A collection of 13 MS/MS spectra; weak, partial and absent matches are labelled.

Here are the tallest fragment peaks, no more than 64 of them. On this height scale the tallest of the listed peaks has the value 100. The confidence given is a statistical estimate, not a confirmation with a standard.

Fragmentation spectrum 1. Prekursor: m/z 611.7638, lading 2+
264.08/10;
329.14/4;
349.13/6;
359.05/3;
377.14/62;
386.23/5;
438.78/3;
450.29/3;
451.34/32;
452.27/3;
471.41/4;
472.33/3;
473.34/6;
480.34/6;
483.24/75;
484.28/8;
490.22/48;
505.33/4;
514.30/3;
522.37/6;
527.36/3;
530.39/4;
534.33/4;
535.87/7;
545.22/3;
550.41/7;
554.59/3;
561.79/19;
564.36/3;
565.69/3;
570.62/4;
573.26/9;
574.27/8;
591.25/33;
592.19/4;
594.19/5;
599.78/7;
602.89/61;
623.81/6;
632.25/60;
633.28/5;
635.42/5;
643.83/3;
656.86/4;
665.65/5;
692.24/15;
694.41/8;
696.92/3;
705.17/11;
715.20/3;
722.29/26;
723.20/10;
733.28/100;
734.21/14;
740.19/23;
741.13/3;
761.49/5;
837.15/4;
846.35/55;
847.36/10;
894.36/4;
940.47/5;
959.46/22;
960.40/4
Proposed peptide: NC(mmts)LLTC(mmts)PGPGR (confidence 0.99)
Share of listed intensity explained: 73%
Cleavages seen: 7 of 10
Species: Homo sapiens
Stretches of unproven order: N1-C2, P9-R11
Peak assignments: b2 (264.08), y3 (329.14), a3 (349.13), b3-H2O (359.05), b3 (377.14), y4 (386.23), y5 (483.24), y5 M+1 (484.28), b4 (490.22), b5-H2O (573.26), b5 (591.25), b5 M+1 (592.19), prec-H2O^2 (602.89), y6 (632.25), y6 M+1 (633.28), y7-H2O (715.20), b6-H2O (722.29), y7 (733.28), y7 M+1 (734.21), b6 (740.19), b6 M+1 (741.13), y8 (846.35), y8 M+1 (847.36), b8 (894.36), y9 (959.46), y9 M+1 (960.40)

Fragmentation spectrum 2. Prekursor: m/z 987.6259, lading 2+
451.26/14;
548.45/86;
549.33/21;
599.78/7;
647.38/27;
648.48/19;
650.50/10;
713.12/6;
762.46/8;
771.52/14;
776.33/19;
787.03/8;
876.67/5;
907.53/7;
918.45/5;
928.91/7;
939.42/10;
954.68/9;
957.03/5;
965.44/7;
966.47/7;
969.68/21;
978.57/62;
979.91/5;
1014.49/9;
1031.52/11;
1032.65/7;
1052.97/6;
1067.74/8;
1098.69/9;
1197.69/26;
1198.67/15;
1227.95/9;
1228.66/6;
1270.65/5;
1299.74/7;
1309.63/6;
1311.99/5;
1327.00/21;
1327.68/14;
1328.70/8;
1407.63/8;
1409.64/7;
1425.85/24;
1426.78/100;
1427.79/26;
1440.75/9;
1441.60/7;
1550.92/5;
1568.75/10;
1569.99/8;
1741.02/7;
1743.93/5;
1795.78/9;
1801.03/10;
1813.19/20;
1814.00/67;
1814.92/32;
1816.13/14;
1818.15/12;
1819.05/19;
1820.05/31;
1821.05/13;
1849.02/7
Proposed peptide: (tmtpro)-TQLEVRPVVVPK(tmtpro) via the M+1 peak (confidence 0.95)
Share of listed intensity explained: 30%
Cleavages seen: 5 of 11
Species: Homo sapiens
Stretches of unproven order: T1-E4, P7-V10
Peak assignments: y1 (451.26), y2 (548.45), y2 M+1 (549.33), b3 or y3 (647.38), b4 (776.33), b6-NH3 (1014.49), b6 (1031.52), b6 M+1 (1032.65), y7 (1098.69), y8 (1197.69), y8 M+1 (1198.67), y9 or b9 (1327.00), b10-H2O (1407.63), b10 (1425.85), y11-NH3 (1550.92)

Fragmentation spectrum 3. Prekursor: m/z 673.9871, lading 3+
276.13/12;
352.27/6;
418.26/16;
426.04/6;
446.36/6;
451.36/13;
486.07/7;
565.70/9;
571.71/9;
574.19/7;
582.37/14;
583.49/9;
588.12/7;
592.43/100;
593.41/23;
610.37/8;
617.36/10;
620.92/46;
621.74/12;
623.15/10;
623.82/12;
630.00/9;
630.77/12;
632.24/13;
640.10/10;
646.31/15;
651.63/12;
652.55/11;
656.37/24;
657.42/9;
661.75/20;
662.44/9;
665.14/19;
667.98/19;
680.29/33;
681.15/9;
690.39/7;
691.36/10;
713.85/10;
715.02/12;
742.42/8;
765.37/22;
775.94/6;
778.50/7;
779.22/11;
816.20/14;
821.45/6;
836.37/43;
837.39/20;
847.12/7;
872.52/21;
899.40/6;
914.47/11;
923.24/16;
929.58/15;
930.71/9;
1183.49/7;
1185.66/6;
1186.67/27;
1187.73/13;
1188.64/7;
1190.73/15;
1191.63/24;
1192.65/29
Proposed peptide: (tmtpro)-QEQMC(mmts)NVGVSM(ox)GLTR via the M+1 peak (confidence 0.99)
Share of listed intensity explained: 44%
Cleavages seen: 10 of 14
Species: Homo sapiens
Stretches of unproven order: Q1-Q3, C5-V7
Peak assignments: y2 (276.13), y4 (446.36), b7^2 (592.43), b8^2 (620.92), a3 or y6-H2O (662.44), y12^2 (665.14), prec-H2O^3 (667.98), y6 (680.29), y6 M+1 (681.15), b3 (690.39), b10^2 (713.85), b11-H2O^2 (778.50), y7 (779.22), b12^2 (816.20), b4 (821.45), y8 (836.37), y8 M+1 (837.39), b13^2 (872.52), b14^2 (923.24), b7 (1183.49)

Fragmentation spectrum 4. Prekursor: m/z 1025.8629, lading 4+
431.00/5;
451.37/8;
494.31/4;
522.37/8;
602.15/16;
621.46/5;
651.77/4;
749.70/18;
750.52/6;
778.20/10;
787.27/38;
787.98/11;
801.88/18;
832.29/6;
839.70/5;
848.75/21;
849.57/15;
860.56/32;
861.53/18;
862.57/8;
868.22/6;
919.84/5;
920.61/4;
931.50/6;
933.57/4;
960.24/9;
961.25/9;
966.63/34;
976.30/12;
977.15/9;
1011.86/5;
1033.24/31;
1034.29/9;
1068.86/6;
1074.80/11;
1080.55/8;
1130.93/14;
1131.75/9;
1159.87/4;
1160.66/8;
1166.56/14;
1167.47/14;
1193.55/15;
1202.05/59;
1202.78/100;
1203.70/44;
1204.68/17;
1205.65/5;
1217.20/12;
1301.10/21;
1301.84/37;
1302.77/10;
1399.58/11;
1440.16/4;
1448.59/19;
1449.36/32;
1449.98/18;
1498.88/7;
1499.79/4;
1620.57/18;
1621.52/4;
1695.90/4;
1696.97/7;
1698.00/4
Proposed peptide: (tmtpro)-VVQSFSTSK(tmtpro)PPAILPVAAPTPVVPSSAPAAVAK(tmtpro) via the M+3 peak (confidence 0.80); or (tmtpro)-VVQ(deam)SFSTSK(tmtpro)PPAILPVAAPTPVVPSSAPAAVAK(tmtpro) via the M+2 peak (confidence 0.10)
Species: Homo sapiens
Peak assignments (top candidate): y6^2 (431.00), y1 (451.37), y2 (522.37), y10^2 (602.15), y3 (621.46), y11^2 (651.77), y13^2 (749.70), b9^2 (787.27), y15^2 (848.75), y6 (860.56), y6 M+1 (861.53), y7 (931.50), y18-H2O^2 (960.24), b13^2 (976.30), y21^2 or b16^2 (1130.93), y22^2 or b17^2 (1166.56), b18^2 (1202.05), y10 (1202.78), y10 M+1 (1203.70), b20^2 (1301.10), y11 (1301.84), y11 M+1 (1302.77), b23^2 (1448.59), y15 (1695.90)

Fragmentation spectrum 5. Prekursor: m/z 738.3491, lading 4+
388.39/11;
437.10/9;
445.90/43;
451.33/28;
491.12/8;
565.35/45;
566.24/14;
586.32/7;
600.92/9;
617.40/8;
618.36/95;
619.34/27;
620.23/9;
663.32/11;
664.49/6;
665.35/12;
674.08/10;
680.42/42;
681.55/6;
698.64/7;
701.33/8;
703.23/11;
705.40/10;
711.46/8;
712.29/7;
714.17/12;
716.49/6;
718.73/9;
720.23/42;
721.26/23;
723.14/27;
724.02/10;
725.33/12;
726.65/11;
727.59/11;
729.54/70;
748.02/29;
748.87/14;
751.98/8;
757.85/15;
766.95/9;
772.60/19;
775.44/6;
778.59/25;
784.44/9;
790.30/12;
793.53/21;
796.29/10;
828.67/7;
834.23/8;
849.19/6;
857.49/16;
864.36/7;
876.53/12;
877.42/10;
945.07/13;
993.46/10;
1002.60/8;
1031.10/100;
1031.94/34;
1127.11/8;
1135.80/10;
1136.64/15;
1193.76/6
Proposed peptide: (tmtpro)-AEIPC(mmts)EDEQEQEHN(deam)GPLDNK(tmtpro) (confidence 0.90)
Share of listed intensity explained: 48%
Cleavages seen: 13 of 19
Species: Homo sapiens
Stretches of unproven order: A1-I3, P4-C5, D7-E8, Q9-E10, Q11-E12
Peak assignments: y5^2 (445.90), y1 (451.33), y2 (565.35), y2 M+1 (566.24), b3 (618.36), b3 M+1 (619.34), y3 (680.42), y3 M+1 (681.55), b10^2 (748.02), y4-H2O (775.44), y11-H2O^2 (784.44), y4 (793.53), y12^2 (857.49), b5 (864.36), b12^2 (876.53), b13^2 (945.07), b6 (993.46), b14^2 (1002.60), b15^2 (1031.10), b17-H2O^2 (1127.11), b18^2 (1193.76)

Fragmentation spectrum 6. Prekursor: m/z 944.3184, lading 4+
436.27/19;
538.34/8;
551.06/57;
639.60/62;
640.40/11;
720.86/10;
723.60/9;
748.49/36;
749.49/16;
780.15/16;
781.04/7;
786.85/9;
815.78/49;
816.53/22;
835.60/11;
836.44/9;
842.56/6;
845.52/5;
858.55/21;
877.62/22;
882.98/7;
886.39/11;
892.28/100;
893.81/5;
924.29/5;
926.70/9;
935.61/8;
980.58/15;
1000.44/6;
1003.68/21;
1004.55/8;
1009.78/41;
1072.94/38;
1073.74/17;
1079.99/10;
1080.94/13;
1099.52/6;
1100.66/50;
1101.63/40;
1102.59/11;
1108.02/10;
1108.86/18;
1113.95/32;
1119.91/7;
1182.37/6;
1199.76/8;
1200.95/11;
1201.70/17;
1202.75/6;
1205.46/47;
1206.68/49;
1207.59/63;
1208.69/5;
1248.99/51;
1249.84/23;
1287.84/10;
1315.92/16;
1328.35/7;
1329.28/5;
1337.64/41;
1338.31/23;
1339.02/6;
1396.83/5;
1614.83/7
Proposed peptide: (tmtpro)-MPLAQK(tmtpro)PALAPK(tmtpro)PTSQTPPASPLSK(tmtpro) via the M+1 peak (confidence 0.98)
Share of listed intensity explained: 56%
Cleavages seen: 14 of 24
Species: Homo sapiens
Stretches of unproven order: P2-Q5, P7-A8, P11-K12, P13-T14, S15-Q16, P19-A20, P22-L23, S24-K25
Peak assignments: b1 (436.27), y2 (538.34), y8^2 (551.06), b6^2 (639.60), b8^2 (723.60), y4 (748.49), y4 M+1 (749.49), b9^2 (780.15), b14^3 (786.85), b10^2 or b15^3 (815.78), y5 (835.60), b5 (845.52), b16^3 (858.55), b17^3 (892.28), b18^3 (924.29), b20^3 (980.58), y7 (1003.68), y7 M+1 (1004.55), y15^2 (1072.94), y8 (1100.66), y8 M+1 (1101.63), b13-H2O^2 (1119.91), y9 (1201.70), y9 M+1 (1202.75), y19^2 (1248.99), b17-H2O^2 (1328.35), b17^2 (1337.64), y13 (1614.83)

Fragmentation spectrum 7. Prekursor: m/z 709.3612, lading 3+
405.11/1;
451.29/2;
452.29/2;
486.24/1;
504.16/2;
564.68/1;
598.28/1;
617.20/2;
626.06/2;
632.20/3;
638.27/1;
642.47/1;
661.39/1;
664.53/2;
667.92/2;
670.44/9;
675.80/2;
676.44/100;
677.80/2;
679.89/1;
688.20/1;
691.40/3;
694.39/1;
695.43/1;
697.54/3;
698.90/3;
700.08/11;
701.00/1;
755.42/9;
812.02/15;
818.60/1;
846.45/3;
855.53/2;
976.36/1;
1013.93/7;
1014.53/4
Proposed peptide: none found

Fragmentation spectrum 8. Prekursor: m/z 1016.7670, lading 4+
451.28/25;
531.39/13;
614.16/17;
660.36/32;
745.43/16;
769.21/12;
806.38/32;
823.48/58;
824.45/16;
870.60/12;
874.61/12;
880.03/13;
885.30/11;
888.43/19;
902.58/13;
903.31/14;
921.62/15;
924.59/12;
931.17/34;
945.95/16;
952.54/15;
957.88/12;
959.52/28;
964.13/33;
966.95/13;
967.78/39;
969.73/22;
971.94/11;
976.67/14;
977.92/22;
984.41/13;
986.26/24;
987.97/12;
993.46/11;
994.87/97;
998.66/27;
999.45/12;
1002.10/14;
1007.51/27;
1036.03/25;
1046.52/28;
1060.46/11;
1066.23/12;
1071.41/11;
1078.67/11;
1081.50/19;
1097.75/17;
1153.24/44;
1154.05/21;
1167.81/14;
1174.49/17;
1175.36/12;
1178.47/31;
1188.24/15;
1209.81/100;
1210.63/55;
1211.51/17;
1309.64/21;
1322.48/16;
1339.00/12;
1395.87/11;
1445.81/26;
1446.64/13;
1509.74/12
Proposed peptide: (tmtpro)-EQAGEAEGAQAVTQLM(ox)VDRLPQFVQSADLEVQER via the M+1 peak (confidence 0.85); or something unlisted (confidence 0.15)
Share of listed intensity explained: 30%
Cleavages seen: 11 of 33
Species: Homo sapiens
Stretches of unproven order: E1-V12, T13-R19, P21-Q22, D28-L29, V31-R34
Peak assignments: y4 (531.39), y5 (660.36), y14^2 (823.48), y15^2 (880.03), y7 (888.43), y8 (959.52), y9 (1046.52), b18-H2O^2 (1066.23), b19^2 (1153.24), y10 (1174.49), y10 M+1 (1175.36), b20^2 (1209.81), y22^2 (1309.64), b22^2 (1322.48), b23^2 (1395.87)

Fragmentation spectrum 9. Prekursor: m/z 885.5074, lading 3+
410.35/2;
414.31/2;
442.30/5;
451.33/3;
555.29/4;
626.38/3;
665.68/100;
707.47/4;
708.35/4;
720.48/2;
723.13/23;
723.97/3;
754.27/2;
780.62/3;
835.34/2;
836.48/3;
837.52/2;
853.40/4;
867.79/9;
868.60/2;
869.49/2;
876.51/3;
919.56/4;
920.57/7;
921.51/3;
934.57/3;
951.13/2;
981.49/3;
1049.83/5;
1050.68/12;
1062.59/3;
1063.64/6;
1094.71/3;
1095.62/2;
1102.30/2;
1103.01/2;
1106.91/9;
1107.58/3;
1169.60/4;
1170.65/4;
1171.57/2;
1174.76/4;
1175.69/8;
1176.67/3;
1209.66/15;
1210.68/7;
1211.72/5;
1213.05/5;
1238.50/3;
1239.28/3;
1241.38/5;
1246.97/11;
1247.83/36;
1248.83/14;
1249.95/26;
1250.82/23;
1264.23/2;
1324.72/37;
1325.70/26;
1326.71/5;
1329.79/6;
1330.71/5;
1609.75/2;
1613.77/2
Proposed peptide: (tmtpro)-HLAQNLIDDGPVRPSVWK(tmtpro) via the M+1 peak (confidence 0.90); or (tmtpro)-HLAQN(deam)LIDDGPVRPSVWK(tmtpro) (confidence 0.10)
Share of listed intensity explained: 55%
Cleavages seen: 10 of 17
Species: Homo sapiens
Stretches of unproven order: Q4-L6, G10-P11, V12-R13, P14-W17
Peak assignments (top candidate): a1 (414.31), b1 (442.30), y1 (451.33), b2 (555.29), b3 (626.38), y9^2 (665.68), y10^2 (723.13), b13^2 (867.79), y5 (920.57), y5 M+1 (921.51), b6 (981.49), b7 (1094.71), b7 M+1 (1095.62), b17^2 (1102.30), y17^2 (1106.91), y7 (1175.69), y7 M+1 (1176.67), b8 (1209.66), b8 M+1 (1210.68), b9 (1324.72), b9 M+1 (1325.70), y9 (1329.79), y9 M+1 (1330.71)

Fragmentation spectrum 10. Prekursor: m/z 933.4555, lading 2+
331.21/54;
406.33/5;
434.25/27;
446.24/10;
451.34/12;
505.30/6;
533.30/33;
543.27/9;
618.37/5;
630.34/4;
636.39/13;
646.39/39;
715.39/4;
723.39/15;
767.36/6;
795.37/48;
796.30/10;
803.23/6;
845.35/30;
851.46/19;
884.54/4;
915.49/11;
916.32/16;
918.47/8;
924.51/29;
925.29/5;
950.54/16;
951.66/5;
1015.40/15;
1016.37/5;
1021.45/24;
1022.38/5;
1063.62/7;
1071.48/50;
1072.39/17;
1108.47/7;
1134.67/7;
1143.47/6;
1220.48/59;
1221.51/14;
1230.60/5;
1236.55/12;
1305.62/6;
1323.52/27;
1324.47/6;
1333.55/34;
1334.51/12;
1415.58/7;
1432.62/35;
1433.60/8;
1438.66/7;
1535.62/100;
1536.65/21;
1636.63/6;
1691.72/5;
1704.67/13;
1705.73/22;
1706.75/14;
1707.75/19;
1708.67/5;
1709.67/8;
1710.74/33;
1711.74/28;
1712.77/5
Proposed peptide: (tmtpro)-EVLC(mmts)PESQSPN(deam)GVR (confidence 0.99)
Share of listed intensity explained: 69%
Cleavages seen: 11 of 13
Species: Homo sapiens
Stretches of unproven order: P5-E6, G12-V13
Peak assignments: y3 (331.21), a1 (406.33), b1 (434.25), y4 (446.24), a2 (505.30), b2 (533.30), y5 (543.27), a3 (618.37), y6 (630.34), b3 (646.39), a4 (767.36), b4 (795.37), b4 M+1 (796.30), y8 (845.35), prec-H2O^2 (924.51), b6 (1021.45), b6 M+1 (1022.38), y10 (1071.48), y10 M+1 (1072.39), b7 (1108.47), y11 (1220.48), y11 M+1 (1221.51), b8 (1236.55), b9-H2O (1305.62), b9 (1323.52), b9 M+1 (1324.47), y12 (1333.55), y12 M+1 (1334.51), y13-NH3 (1415.58), y13 (1432.62), y13 M+1 (1433.60), b11 (1535.62), b11 M+1 (1536.65), b13 (1691.72)

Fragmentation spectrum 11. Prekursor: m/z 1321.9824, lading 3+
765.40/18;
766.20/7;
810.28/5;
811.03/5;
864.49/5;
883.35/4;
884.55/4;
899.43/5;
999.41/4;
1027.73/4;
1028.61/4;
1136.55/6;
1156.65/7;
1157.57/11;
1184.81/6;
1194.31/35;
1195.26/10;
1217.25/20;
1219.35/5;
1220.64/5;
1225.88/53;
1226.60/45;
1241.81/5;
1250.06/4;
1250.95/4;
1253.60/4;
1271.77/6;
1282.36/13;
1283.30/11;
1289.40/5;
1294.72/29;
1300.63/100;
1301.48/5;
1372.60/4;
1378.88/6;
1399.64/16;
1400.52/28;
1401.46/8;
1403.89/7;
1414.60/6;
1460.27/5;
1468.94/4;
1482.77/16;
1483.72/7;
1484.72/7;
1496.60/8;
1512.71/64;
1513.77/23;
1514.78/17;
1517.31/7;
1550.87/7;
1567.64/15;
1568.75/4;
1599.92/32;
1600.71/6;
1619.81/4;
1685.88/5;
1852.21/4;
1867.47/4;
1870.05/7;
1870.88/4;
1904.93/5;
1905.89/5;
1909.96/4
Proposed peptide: (tmtpro)-SGNSDVYENEIPGGQYTNLHFQAHSM(ox)GLGSK(tmtpro) via the M+2 peak (confidence 0.50); or (tmtpro)-SGNSDVYEN(deam)EIPGGQYTNLHFQAHSM(ox)GLGSK(tmtpro) via the M+1 peak (confidence 0.20); or (tmtpro)-SGN(deam)SDVYENEIPGGQYTNLHFQAHSM(ox)GLGSK(tmtpro) via the M+1 peak (confidence 0.10); or (tmtpro)-SGNSDVYENEIPGGQYTN(deam)LHFQAHSM(ox)GLGSK(tmtpro) via the M+1 peak (confidence 0.05); or something unlisted (confidence 0.15)
Species: Homo sapiens
Peak assignments (top candidate): b5 or y5 (765.40), b6 (864.49), y8 (1136.55), b8 (1156.65), y20^2 (1225.88), b9-NH3 (1253.60), y21^2 (1282.36), b10 (1399.64), y23^2 (1403.89), y11 (1482.77), y11 M+1 (1483.72), a11 (1484.72), b11 (1512.71), b11 M+1 (1513.77), y12 (1619.81)

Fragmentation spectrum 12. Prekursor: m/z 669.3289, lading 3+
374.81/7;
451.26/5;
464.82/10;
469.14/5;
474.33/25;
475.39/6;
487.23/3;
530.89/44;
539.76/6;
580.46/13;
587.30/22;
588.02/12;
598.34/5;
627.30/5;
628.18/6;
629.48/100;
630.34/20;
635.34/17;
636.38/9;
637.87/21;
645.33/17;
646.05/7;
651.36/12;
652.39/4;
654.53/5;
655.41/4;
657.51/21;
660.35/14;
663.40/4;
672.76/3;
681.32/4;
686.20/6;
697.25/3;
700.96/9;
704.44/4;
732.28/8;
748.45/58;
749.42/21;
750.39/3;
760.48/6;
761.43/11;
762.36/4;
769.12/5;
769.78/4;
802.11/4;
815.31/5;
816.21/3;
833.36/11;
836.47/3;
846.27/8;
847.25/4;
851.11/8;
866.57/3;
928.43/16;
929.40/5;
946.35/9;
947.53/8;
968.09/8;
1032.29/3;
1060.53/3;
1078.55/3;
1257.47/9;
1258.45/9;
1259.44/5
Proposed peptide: (tmtpro)-TTQIPQWC(mmts)VEYMR via the M+1 peak (confidence 0.99)
Share of listed intensity explained: 38%
Cleavages seen: 7 of 12
Species: Homo sapiens
Stretches of unproven order: T1-Q3, P5-Q6, Y11-R13
Peak assignments: y3-H2O (451.26), y3 (469.14), b6^2 (487.23), b7^2 (580.46), y4 (598.34), y9^2 (629.48), b3 (635.34), y5 (697.25), b9^2 (704.44), b4 (748.45), b4 M+1 (749.42), y6 (846.27), y6 M+1 (847.25), y7 (1032.29), y9 (1257.47), y9 M+1 (1258.45)

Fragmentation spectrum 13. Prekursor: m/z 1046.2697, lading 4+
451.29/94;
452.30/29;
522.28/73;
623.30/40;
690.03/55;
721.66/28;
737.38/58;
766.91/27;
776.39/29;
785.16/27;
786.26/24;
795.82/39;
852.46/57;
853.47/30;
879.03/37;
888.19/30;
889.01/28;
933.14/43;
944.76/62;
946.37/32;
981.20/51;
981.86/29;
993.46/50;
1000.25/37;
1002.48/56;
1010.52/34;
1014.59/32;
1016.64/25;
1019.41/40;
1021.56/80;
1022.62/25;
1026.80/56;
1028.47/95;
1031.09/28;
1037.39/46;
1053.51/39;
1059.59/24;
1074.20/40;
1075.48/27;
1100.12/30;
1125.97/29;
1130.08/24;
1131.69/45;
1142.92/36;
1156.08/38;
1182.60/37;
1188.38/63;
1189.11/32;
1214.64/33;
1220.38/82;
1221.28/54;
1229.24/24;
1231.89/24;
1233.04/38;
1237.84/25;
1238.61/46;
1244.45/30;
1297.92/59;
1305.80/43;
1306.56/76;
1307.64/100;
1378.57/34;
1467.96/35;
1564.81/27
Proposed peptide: (tmtpro)-K(tmtpro)PADDQDPIDALSGDLDSC(mmts)PSTTETSQNTAK(tmtpro) via the M+3 peak (confidence 0.95)
Share of listed intensity explained: 30%
Cleavages seen: 14 of 30
Species: Homo sapiens
Stretches of unproven order: K1-D7, P8-D10, L12-G14, L16-D17, P20-T23, T25-Q27
Peak assignments: y1 (451.29), y1 M+1 (452.30), y2 (522.28), y3 (623.30), b7^2 (690.03), y4 (737.38), y12^2 (785.16), b10^2 (852.46), b11^2 (888.19), b14^2 (1016.64), y7 (1053.51), b15^2 (1074.20), y8 (1182.60), b17^2 (1188.38), b18^2 (1231.89), y21^2 (1238.61), b19^2 (1306.56)

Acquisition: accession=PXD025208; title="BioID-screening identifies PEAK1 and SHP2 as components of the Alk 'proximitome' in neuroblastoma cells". The analysed material came from Homo sapiens. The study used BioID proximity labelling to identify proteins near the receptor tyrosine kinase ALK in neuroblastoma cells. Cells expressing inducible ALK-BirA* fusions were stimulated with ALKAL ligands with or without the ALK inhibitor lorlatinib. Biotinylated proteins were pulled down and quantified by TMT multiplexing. Streptavidin pull-down of biotinylated proteins, on-bead LysC/trypsin digestion, TMTpro 16-plex labelling, high-pH reversed-phase fractionation into 5 fractions; nanoLC C18 on Orbitrap Fusion Lumos, SPS-MS3 reporter quantitation. Sample conditions: strain: neuroblastoma cell line expressing inducible ALK-BirA*; material: cells; extract: streptavidin pull-down of biotinylated proteins. The digesting enzyme was trypsin. MS2 spectra: CID, acquired on Orbitrap Fusion Lumos. Fragment m/z values are accurate only to about 0.5.